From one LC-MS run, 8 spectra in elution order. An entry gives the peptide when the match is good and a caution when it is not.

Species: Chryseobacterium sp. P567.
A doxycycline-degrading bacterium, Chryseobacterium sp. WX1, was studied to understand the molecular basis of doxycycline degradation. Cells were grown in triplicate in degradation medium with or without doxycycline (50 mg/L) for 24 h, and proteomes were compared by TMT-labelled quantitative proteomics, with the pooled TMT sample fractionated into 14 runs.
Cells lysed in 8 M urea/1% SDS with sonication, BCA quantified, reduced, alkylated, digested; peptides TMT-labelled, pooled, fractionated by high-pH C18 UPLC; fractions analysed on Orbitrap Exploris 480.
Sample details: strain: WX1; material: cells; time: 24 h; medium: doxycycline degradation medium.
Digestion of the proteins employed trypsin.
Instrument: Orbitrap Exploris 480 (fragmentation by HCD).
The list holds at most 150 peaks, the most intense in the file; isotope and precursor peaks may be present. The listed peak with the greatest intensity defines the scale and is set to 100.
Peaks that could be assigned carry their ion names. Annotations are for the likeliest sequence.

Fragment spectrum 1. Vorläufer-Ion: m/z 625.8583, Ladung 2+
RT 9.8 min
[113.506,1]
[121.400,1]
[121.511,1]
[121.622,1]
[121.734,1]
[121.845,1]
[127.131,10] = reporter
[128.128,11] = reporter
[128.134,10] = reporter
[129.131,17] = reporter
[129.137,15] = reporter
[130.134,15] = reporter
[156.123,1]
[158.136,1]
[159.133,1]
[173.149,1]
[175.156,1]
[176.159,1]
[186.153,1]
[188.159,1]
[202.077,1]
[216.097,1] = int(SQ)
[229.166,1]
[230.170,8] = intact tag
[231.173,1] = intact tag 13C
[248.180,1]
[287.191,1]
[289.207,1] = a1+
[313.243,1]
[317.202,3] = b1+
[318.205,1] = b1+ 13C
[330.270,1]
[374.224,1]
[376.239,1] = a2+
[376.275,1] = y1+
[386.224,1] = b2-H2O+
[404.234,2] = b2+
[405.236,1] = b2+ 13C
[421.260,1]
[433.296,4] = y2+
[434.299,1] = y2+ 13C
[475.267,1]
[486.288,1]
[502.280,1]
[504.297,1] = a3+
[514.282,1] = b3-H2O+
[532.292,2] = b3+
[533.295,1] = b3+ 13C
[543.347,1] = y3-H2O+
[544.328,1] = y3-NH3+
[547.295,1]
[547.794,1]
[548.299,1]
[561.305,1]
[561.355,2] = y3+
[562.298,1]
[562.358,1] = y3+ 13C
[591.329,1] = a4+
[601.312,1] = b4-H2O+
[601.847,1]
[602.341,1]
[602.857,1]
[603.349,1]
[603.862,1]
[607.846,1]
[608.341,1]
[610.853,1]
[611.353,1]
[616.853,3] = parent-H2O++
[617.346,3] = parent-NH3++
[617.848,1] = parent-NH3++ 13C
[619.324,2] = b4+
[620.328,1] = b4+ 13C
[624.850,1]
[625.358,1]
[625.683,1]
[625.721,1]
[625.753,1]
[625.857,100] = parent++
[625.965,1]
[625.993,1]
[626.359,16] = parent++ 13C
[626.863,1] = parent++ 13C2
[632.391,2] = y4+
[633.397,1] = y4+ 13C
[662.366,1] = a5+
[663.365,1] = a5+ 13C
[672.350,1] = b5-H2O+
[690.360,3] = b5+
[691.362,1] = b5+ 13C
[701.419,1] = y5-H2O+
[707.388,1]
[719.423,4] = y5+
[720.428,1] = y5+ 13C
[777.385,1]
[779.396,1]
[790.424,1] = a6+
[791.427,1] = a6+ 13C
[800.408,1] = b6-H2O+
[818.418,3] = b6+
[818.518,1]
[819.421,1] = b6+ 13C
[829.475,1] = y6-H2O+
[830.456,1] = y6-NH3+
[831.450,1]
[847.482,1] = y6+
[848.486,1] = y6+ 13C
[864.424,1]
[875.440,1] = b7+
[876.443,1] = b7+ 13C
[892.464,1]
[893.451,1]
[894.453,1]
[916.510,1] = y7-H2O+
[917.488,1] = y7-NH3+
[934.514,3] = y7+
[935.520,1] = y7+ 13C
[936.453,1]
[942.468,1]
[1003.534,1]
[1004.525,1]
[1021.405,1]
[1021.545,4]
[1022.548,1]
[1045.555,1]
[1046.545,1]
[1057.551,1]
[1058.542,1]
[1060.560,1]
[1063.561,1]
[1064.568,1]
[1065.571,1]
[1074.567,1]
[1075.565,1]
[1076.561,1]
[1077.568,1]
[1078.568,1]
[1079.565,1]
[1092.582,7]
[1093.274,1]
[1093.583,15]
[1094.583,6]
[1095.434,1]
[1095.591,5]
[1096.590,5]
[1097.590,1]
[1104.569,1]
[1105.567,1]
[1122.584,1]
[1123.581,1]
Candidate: [TMT6plex]-SSQSAQGK[TMT6plex]
Estimated probability: 99%

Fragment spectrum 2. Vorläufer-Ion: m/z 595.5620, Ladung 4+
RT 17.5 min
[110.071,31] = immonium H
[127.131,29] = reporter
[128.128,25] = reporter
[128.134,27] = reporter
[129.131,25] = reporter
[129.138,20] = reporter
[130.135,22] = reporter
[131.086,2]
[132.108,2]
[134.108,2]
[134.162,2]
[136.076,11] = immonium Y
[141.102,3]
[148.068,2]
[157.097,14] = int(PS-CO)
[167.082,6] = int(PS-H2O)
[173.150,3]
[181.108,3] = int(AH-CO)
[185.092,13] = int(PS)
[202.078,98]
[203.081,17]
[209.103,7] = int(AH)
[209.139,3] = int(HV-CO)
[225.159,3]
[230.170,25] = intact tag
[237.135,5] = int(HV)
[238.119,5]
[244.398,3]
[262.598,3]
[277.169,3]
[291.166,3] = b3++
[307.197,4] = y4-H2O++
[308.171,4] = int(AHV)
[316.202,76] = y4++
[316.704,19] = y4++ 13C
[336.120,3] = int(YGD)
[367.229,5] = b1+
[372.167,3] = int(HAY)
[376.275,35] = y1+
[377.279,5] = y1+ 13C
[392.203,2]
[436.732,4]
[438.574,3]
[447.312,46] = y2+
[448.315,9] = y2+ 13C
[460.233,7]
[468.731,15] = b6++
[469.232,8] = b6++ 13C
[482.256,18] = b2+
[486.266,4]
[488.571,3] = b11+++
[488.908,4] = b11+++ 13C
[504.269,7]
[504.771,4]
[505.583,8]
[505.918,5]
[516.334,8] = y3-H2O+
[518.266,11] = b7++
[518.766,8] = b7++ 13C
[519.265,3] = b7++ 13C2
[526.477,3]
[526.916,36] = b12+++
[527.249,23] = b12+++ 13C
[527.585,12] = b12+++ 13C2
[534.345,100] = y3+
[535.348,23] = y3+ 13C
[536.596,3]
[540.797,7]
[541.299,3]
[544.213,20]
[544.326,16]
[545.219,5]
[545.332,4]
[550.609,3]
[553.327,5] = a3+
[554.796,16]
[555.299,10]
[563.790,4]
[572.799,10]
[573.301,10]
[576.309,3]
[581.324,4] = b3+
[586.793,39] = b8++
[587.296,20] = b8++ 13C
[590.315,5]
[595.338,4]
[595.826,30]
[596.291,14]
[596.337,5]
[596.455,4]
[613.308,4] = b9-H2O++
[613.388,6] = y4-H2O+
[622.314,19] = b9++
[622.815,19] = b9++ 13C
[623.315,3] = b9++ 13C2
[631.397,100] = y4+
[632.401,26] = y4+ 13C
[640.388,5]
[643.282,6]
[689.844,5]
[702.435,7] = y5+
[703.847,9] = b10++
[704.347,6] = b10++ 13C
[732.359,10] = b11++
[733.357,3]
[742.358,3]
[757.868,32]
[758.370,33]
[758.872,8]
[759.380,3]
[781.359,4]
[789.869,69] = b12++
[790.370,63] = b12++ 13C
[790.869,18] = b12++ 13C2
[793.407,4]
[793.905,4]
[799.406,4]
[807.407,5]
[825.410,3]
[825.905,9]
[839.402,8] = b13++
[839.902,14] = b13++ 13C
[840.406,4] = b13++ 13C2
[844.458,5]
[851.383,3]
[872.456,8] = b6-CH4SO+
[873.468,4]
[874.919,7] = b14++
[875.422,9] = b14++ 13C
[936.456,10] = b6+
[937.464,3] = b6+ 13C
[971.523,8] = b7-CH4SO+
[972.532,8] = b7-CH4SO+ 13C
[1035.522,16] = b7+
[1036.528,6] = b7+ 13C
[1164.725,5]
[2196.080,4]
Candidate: [TMT6plex]-HDVM[Oxidation]AHVHAYGDVAPSAK[TMT6plex]
Estimated probability: 99%

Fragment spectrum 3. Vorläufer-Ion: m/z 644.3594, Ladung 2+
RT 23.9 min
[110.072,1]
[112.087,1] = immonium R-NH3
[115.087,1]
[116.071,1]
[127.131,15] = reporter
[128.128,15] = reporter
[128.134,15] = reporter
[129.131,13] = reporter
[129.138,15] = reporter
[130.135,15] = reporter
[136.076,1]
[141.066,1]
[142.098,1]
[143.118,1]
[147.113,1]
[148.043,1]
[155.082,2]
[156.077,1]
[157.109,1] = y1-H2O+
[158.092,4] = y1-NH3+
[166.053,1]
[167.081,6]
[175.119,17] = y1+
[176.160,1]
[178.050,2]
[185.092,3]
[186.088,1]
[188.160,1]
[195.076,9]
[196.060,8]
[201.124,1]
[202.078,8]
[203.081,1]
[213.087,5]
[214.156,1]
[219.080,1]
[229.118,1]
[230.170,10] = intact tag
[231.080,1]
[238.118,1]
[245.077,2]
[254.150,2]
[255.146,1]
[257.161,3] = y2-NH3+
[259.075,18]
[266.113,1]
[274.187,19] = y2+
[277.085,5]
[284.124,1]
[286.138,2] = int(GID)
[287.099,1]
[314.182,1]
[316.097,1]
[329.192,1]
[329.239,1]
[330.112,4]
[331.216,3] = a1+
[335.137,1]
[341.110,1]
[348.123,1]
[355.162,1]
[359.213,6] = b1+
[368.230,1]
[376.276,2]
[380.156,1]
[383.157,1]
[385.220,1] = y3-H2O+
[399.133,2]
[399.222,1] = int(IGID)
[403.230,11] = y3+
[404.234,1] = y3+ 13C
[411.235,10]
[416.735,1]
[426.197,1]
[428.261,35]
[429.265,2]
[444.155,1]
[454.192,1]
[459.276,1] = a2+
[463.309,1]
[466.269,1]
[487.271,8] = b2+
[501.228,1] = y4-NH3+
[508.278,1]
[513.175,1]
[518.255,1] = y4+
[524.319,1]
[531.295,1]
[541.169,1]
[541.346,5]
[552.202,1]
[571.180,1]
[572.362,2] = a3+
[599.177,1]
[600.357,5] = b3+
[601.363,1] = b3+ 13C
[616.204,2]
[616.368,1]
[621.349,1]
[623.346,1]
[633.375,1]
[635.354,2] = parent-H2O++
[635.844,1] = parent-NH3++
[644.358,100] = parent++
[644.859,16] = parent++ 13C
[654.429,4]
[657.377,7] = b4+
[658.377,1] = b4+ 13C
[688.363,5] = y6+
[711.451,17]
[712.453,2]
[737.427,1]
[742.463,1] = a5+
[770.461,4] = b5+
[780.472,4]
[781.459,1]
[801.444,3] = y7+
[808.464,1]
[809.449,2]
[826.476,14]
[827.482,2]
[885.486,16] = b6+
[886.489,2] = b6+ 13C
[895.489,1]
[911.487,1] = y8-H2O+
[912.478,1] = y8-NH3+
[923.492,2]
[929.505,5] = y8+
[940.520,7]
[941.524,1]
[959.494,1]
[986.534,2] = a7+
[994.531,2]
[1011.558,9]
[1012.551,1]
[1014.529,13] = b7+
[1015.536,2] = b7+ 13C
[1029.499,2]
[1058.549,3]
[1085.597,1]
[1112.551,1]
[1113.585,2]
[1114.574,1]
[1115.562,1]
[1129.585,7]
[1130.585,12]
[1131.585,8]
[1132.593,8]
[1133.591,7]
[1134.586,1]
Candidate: [TMT6plex]-EQIGIDEVR
Estimated probability: 99%

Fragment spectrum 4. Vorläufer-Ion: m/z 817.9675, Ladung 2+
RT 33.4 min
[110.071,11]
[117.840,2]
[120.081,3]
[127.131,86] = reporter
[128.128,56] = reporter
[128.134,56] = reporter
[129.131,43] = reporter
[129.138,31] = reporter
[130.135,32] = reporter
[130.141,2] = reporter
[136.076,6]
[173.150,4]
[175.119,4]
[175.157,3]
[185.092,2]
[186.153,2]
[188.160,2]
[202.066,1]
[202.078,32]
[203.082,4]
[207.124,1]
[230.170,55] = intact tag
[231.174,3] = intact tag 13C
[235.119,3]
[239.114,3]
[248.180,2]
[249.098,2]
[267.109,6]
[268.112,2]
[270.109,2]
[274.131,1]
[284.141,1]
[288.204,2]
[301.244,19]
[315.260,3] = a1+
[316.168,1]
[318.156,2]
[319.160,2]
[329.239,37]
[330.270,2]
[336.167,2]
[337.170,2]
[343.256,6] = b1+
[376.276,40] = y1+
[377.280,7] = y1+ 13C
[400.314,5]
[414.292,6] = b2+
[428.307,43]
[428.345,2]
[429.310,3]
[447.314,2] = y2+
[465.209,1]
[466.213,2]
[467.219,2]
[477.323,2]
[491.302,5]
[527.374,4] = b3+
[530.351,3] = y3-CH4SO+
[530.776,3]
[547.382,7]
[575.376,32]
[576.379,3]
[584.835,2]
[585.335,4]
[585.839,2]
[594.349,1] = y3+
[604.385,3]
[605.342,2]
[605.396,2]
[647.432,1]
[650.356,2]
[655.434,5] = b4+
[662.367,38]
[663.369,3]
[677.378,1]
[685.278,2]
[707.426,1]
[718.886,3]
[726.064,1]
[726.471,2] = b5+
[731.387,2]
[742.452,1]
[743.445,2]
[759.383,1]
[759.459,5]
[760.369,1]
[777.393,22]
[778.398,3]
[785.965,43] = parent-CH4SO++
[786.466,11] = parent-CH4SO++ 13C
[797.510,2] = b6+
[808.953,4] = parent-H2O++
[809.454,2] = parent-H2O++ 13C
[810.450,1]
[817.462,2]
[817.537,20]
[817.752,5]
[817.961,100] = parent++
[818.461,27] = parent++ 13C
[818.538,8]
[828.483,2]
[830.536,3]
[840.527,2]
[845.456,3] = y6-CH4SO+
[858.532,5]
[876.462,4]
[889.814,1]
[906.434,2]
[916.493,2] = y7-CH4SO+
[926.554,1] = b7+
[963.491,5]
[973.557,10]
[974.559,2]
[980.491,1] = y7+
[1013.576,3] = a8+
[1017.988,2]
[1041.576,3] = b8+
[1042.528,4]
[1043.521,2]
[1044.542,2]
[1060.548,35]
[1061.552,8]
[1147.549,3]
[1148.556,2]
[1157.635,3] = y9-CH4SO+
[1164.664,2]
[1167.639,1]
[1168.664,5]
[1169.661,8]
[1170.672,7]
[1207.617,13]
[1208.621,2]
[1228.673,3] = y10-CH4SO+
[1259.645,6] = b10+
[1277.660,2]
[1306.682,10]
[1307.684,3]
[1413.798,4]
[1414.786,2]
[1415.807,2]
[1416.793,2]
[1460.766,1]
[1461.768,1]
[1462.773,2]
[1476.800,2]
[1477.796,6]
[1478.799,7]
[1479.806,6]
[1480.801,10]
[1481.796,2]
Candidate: [TMT6plex]-LAIQAAEDM[Oxidation]AK[TMT6plex]
Estimated probability: 45%
Alternative assignments: [TMT6plex]-LALQAAEDM[Oxidation]AK[TMT6plex], probability 45%

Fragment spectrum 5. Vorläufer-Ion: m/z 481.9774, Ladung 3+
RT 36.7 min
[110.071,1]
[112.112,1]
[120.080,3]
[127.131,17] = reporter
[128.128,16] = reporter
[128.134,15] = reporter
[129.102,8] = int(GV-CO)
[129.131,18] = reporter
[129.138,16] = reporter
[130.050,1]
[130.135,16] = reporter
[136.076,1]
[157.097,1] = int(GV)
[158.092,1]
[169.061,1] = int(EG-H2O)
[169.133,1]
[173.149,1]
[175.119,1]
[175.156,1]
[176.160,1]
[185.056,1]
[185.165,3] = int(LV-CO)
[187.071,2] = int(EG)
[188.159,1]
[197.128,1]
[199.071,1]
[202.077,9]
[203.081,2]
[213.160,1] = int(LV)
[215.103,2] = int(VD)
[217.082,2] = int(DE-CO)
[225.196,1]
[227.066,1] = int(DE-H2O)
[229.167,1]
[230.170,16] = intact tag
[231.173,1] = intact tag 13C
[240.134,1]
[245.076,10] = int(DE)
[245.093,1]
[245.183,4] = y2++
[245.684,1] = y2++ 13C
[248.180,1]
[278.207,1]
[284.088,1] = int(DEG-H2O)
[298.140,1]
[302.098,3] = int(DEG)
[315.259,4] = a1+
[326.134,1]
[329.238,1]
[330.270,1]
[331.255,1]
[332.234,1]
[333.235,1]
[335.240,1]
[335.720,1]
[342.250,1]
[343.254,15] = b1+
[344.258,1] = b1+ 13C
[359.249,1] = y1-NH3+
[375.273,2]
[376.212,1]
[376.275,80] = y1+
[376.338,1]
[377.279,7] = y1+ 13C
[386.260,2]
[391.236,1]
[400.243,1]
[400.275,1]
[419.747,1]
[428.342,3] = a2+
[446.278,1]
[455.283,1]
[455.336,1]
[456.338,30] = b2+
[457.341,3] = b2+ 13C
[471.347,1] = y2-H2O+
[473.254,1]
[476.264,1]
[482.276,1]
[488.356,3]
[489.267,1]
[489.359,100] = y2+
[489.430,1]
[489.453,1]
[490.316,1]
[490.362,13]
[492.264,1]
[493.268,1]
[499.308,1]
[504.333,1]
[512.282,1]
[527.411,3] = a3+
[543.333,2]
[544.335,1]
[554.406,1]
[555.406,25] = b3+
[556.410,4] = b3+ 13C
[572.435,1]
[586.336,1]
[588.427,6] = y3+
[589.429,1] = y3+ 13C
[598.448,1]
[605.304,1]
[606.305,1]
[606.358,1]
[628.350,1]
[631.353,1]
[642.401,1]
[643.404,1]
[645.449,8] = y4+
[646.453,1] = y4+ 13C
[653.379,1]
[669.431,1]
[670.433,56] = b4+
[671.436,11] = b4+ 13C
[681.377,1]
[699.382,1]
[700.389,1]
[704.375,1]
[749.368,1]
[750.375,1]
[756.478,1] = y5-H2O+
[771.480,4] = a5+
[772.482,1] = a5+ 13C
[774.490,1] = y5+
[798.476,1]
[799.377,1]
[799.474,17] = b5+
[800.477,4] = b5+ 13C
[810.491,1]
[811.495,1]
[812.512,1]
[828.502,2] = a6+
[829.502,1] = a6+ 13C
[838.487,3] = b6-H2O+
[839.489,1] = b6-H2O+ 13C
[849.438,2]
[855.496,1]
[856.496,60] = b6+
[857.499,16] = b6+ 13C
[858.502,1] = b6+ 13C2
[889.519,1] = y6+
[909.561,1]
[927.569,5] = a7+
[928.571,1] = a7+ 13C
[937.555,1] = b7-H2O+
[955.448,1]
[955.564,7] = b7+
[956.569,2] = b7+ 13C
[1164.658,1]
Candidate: [TMT6plex]-LLVDEGVIK[TMT6plex]
Estimated probability: 60%
Alternative assignments: [TMT6plex]-LIVDEGVIK[TMT6plex], probability 40%

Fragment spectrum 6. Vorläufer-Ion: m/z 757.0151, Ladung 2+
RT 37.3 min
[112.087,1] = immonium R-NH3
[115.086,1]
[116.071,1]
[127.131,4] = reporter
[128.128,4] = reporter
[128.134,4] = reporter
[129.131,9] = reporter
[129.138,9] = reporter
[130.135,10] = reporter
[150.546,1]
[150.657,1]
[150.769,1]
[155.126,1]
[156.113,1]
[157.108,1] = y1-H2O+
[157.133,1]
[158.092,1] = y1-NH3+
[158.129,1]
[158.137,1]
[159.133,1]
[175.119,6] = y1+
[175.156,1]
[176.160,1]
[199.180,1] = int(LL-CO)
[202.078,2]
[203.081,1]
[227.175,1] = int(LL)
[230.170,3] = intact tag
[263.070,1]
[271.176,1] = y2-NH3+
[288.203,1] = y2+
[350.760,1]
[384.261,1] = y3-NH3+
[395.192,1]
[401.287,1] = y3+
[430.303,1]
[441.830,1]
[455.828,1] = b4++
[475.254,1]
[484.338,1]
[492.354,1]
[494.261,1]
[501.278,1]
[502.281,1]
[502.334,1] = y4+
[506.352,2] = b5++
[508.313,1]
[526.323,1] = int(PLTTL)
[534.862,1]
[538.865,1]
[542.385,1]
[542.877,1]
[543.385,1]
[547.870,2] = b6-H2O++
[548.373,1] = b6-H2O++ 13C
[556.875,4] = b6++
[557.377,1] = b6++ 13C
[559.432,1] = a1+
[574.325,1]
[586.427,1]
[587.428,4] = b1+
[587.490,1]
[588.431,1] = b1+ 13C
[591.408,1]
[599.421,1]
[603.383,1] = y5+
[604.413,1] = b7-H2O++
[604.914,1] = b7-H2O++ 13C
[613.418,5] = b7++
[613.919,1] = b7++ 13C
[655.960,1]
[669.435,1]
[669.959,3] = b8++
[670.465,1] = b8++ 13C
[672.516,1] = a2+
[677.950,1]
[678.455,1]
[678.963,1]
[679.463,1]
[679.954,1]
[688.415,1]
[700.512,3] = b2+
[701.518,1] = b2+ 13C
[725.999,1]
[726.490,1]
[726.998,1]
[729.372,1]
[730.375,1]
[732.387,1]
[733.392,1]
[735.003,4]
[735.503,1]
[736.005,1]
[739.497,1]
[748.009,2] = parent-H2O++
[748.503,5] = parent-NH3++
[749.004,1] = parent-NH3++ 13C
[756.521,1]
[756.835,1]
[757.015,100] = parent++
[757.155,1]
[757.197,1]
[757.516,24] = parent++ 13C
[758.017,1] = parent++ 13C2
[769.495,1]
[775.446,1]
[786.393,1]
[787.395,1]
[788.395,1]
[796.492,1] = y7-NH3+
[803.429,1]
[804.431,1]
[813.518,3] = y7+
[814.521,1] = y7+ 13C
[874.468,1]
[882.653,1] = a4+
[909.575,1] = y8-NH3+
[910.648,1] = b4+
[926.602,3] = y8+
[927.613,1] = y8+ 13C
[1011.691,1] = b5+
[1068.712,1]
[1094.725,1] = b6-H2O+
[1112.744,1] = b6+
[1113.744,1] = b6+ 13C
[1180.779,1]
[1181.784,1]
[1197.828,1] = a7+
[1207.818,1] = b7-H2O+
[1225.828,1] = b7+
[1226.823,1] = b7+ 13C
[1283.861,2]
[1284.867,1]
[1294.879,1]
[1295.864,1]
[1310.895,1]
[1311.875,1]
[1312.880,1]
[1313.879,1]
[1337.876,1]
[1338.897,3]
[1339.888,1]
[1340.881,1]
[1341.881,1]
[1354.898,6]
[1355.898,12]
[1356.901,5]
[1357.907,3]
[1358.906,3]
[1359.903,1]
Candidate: [TMT6plex]-K[TMT6plex]LPLTTLLR
Estimated probability: 99%
Probably co-isolated: [TMT6plex]-NMVTGAAQM[Oxidation]DGAILVC[Carbamidomethyl]AATDGPMPQTR (4+), giving 475.25 = b2+; 501.28 = y4+; 574.33 = b3+; 729.37 = y6+; 732.39 = b5+; 786.39 = y7+; 803.43 = b6+; 874.47 = b7+

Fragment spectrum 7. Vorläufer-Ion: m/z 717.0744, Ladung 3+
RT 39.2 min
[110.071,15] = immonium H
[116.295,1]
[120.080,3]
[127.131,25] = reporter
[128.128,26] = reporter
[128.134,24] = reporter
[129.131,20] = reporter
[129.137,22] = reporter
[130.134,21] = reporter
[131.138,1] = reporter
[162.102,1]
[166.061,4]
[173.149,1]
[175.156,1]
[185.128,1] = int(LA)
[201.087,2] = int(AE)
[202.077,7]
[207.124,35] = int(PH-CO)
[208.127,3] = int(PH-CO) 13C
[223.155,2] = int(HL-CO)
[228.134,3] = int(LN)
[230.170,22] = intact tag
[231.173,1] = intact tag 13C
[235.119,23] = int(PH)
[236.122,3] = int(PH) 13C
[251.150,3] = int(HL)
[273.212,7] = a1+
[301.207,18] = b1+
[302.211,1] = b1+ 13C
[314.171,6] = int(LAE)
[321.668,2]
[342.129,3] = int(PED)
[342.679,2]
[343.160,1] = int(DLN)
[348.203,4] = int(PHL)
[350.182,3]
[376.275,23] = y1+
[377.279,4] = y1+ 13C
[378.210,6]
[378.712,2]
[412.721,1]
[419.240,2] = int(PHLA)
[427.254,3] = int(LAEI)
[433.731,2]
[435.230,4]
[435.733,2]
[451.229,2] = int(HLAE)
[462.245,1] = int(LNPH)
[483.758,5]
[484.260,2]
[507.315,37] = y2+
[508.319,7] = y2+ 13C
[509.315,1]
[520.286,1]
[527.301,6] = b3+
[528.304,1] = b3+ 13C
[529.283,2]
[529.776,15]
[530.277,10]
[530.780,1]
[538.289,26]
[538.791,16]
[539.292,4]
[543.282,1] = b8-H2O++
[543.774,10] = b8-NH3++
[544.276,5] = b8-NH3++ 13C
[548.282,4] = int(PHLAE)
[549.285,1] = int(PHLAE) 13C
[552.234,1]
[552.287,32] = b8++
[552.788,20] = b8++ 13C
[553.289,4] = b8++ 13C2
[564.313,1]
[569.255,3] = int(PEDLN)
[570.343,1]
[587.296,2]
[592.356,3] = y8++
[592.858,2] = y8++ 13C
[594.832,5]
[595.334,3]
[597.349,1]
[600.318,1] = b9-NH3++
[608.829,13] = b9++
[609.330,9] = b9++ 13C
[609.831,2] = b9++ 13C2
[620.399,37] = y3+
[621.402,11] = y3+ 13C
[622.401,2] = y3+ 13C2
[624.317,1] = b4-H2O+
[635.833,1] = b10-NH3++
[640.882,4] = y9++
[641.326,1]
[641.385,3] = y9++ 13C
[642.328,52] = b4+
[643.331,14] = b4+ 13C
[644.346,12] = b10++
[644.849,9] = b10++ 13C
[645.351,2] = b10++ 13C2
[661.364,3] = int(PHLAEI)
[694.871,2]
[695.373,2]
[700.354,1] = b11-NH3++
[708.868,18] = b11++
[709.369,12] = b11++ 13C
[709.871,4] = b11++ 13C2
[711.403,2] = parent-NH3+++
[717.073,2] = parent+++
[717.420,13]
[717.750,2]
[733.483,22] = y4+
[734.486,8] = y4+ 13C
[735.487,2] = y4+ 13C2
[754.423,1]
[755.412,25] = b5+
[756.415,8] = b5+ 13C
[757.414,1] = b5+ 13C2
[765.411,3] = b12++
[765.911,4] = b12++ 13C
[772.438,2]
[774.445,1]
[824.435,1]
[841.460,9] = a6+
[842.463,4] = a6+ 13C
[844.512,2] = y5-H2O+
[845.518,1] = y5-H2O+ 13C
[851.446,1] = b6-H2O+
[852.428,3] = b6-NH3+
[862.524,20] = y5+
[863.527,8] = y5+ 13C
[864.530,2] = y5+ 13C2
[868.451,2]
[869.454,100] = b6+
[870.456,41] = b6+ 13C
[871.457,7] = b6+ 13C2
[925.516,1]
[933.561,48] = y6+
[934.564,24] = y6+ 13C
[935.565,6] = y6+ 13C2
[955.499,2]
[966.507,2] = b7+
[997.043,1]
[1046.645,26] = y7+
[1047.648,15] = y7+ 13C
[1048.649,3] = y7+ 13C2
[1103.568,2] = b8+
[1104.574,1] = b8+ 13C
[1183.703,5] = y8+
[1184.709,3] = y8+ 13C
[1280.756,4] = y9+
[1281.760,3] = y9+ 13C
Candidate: [TMT6plex]-APEDLNPHLAEIIMK[TMT6plex]
Estimated probability: 99%

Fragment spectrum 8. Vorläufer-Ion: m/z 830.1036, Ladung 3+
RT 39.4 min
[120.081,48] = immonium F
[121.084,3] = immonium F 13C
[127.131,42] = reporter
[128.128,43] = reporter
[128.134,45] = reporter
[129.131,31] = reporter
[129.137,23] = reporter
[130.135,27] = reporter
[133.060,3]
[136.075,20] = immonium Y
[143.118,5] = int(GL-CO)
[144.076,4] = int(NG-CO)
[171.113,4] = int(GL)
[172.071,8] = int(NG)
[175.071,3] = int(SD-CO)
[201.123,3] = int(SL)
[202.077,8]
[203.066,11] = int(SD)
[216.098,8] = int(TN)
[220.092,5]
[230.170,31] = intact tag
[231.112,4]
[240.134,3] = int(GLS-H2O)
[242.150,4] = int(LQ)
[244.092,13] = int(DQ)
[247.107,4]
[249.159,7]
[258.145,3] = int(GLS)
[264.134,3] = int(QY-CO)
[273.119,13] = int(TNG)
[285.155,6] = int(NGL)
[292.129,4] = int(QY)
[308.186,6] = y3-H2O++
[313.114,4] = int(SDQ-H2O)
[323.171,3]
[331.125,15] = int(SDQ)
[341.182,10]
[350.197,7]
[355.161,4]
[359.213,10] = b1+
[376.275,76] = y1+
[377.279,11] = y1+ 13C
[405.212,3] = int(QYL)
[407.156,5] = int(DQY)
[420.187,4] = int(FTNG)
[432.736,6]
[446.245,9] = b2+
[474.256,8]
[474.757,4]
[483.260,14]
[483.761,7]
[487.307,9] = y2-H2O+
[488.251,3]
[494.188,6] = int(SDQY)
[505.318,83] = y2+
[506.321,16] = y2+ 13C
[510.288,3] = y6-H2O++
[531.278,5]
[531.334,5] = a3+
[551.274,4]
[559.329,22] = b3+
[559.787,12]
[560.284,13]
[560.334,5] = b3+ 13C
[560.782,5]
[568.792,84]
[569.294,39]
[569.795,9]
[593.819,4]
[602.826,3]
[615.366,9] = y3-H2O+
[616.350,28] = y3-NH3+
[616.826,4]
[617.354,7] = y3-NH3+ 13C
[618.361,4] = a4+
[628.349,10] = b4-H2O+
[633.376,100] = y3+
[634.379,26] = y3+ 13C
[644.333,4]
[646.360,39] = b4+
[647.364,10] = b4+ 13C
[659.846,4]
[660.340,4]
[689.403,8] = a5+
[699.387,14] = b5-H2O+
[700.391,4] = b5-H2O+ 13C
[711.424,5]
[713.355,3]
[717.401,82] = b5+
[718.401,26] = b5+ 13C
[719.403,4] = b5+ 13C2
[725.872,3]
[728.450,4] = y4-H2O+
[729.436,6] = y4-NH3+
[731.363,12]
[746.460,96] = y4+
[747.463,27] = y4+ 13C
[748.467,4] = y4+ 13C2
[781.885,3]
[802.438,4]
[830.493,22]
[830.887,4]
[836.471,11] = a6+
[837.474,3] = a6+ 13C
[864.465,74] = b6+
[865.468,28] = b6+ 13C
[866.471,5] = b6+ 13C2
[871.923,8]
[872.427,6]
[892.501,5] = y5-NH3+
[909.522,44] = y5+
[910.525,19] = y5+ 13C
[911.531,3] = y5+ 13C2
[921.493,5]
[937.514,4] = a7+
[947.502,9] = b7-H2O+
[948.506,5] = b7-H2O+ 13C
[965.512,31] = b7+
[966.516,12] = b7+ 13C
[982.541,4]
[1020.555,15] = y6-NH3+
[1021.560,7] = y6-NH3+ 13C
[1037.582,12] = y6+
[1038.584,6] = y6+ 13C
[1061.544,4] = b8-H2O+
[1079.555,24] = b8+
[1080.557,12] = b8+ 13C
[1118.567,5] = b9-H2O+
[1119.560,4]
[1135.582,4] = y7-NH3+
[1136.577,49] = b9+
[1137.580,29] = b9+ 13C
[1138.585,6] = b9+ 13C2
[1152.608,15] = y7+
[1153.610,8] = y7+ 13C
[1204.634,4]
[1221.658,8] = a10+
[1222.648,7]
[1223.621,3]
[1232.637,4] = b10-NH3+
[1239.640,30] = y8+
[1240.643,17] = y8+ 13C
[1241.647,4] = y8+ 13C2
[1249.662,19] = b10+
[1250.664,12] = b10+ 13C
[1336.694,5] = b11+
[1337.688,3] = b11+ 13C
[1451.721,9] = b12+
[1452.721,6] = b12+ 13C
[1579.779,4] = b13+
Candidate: [TMT6plex]-ESLSAFTNGLSDQYLQEK[TMT6plex]
Estimated probability: 99%